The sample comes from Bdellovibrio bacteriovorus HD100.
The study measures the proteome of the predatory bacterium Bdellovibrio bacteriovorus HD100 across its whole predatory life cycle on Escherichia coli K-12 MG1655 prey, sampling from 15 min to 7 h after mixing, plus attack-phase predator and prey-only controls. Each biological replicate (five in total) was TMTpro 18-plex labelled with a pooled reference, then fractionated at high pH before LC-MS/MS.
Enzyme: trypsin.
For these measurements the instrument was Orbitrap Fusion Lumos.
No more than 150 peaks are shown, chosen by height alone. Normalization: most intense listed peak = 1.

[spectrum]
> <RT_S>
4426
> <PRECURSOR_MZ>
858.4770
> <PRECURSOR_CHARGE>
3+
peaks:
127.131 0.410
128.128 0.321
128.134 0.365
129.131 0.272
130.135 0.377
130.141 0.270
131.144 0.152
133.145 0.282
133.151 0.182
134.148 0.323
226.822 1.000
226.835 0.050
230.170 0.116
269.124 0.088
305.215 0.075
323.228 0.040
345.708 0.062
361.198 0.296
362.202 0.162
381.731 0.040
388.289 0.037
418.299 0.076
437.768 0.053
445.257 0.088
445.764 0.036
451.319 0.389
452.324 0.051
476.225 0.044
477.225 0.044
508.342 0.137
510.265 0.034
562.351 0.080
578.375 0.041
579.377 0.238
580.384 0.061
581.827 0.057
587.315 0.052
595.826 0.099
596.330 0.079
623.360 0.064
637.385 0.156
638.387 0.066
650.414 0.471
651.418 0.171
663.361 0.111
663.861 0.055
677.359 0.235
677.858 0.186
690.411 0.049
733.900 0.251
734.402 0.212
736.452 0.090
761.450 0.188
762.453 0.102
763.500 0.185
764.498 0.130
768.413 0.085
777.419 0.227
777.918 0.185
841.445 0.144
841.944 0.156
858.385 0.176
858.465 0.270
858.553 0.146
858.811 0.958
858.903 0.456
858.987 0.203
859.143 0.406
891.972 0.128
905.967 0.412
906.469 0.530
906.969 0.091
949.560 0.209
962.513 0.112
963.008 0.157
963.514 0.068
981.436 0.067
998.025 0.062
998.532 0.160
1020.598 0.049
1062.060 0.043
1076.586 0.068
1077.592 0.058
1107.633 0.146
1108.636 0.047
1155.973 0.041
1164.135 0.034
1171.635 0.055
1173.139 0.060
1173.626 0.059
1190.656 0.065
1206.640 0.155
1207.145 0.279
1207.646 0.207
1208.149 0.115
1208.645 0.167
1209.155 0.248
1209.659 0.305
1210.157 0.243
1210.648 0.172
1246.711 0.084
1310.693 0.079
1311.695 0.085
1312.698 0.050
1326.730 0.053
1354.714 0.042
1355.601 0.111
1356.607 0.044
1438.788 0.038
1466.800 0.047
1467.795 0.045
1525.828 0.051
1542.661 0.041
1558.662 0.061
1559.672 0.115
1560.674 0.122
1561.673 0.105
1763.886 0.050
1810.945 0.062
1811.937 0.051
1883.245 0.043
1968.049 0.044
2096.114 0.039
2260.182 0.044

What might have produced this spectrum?
(tmtpro)-IERGEGPFYLSAGEIAQK(tmtpro)
Match probability: 99%

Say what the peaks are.
127.131 (reporter); 128.128 (reporter); 128.134 (reporter); 129.131 (reporter); 130.135 (reporter); 130.141 (reporter); 131.144 (reporter); 133.145 (reporter); 133.151 (reporter); 134.148 (reporter); 305.215 (whole tag); 418.299 (b1); 437.768 (y5-H2O 2+); 445.257 (b5 2+); 451.319 (y1); 452.324 (y1 13C); 562.351 (y2-NH3); 579.377 (y2); 580.384 (y2 13C); 587.315 (b8-NH3 2+); 595.826 (b8 2+); 596.330 (b8 2+ 13C); 650.414 (y3); 651.418 (y3 13C); 677.359 (b9 2+); 677.858 (b9 2+ 13C); 733.900 (b10 2+); 734.402 (b10 2+ 13C); 763.500 (y4); 764.498 (y4 13C); 768.413 (b11-H2O 2+); 777.419 (b11 2+); 777.918 (b11 2+ 13C); 841.445 (b13 2+); 841.944 (b13 2+ 13C); 905.967 (b14 2+); 906.469 (b14 2+ 13C); 906.969 (b14 2+ 13C2); 949.560 (y6); 962.513 (b15 2+); 963.008 (b15 2+ 13C); 963.514 (b15 2+ 13C2); 998.025 (b16 2+); 1020.598 (y7); 1062.060 (b17 2+); 1107.633 (y8); 1108.636 (y8 13C); 1173.626 (b8-NH3); 1190.656 (b8); 1466.800 (b10); 1467.795 (b10 13C); 1810.945 (b14); 1811.937 (b14 13C)

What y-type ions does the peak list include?
y1, y2, y3, y4, y6, y7 and y8.

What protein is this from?
Uncharacterized protein (Bd1319, Q6MND9), residues 278 to 295.

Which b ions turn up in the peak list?
b1, b5, b8, b9, b10, b11, b13, b14, b15, b16 and b17.